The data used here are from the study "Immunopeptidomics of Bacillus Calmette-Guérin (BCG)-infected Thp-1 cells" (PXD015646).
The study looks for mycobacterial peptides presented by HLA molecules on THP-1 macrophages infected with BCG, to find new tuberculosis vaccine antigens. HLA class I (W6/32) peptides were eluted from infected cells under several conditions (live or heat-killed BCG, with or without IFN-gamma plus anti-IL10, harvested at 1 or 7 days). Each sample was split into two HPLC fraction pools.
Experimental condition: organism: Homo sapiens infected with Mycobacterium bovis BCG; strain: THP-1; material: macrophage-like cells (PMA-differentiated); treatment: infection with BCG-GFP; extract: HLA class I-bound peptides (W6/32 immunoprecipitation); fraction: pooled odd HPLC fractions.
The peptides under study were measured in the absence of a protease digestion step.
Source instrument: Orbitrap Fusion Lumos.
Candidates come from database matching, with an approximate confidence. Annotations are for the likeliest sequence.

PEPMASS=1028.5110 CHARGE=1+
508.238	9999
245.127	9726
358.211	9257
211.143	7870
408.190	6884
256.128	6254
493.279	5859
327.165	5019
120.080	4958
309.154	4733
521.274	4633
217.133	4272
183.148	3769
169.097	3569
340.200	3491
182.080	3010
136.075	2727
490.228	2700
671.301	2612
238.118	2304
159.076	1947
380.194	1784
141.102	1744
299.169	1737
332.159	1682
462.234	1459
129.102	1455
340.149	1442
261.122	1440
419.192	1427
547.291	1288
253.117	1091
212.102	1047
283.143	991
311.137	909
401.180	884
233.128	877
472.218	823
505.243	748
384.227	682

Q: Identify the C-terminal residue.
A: Tyrosine, Y.

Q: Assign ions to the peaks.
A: immonium F at 120.080; immonium Y at 136.075; internal-PA-CO at 141.102; internal-AS at 159.076; internal-PA at 169.097; y(1)+ at 182.080; a(2)+ at 183.148; b(2)+ at 211.143; internal-PF-CO at 217.133; internal-YP-CO at 233.128; internal-PAS-H2O at 238.118; internal-PF at 245.127; y(2)+ at 253.117; internal-PAS at 256.128; internal-YP at 261.122; internal-FY-CO at 283.143; internal-FY at 311.137; internal-PASA at 327.165; internal-YPA at 332.159; y(3)+ at 340.149; b(3)+ at 358.211; internal-PFY at 408.190; internal-YPAS at 419.192; y(5)-H2O+ at 490.228; a(4)+ at 493.279; internal-PFYP at 505.243; y(5)+ at 508.238; b(4)+ at 521.274; y(6)+ at 671.301

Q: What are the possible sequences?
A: LPFYPASAY, probability 99%

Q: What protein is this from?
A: Constitutive coactivator of PPAR-gamma-like protein 1 (FAM120A, Q9NZB2, Homo sapiens), residues 863 to 871.

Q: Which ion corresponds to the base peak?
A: Identity of m/z 508.238: y(5)+ - the last 5 residues (PASAY), charge 1+.

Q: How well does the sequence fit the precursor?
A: The calculated value is m/z 1028.5088, and the resulting error is +2.2 ppm.